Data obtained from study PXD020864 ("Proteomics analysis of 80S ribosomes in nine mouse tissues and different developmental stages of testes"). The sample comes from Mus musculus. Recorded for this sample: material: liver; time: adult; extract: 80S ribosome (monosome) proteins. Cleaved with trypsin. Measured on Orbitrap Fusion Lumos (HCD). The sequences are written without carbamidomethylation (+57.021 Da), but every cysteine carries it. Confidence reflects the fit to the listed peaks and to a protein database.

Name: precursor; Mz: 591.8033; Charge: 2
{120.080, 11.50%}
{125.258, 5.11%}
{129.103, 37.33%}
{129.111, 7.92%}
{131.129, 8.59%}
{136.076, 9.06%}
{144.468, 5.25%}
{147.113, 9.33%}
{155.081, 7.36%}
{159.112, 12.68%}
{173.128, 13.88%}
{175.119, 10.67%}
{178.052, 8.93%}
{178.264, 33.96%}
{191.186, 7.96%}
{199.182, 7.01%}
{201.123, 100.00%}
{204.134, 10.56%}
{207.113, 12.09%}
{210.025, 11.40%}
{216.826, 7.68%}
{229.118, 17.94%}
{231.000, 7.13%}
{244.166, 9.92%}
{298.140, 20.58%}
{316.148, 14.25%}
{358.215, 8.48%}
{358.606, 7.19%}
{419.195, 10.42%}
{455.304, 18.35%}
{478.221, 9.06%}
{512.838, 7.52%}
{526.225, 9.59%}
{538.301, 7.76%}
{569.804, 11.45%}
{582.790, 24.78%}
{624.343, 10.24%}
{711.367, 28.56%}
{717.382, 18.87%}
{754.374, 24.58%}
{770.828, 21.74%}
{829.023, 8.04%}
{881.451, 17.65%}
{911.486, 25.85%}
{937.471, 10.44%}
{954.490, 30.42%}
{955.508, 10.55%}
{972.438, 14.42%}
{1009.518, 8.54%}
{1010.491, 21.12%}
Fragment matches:
- y1 +K, 147.113
- y2 +G, 204.134
- y4 +YK[+43.0058], 538.301
- y6 +SE, 754.374
- y8 +SL, 954.490
- b2 +DI, 229.118
- b3 +S, 316.148
- y1-H2O, 129.103
- y8-NH3, 937.471
- b3-H2O, 298.140
- a2, 201.123
- imm. Y, 136.076
Interpretation: DISLSEYK[+43.0058]GK
How sure: fairly high, 90%
Lower-ranked matches: nothing close
Formula: C51H83N13O19
Theoretical neutral mass: 1181.5928 Da
Explained intensity: 38%
Bond coverage: 6 of 9
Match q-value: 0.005
From protein: Peroxiredoxin-1 (Prdx1, P35700)
Position in protein: 28-37
Organism: Mus musculus
Precursor neutral mass: 1181.592 Da
Order not fixed by the main ion series: D1-I2, S5-E6, Y7-K8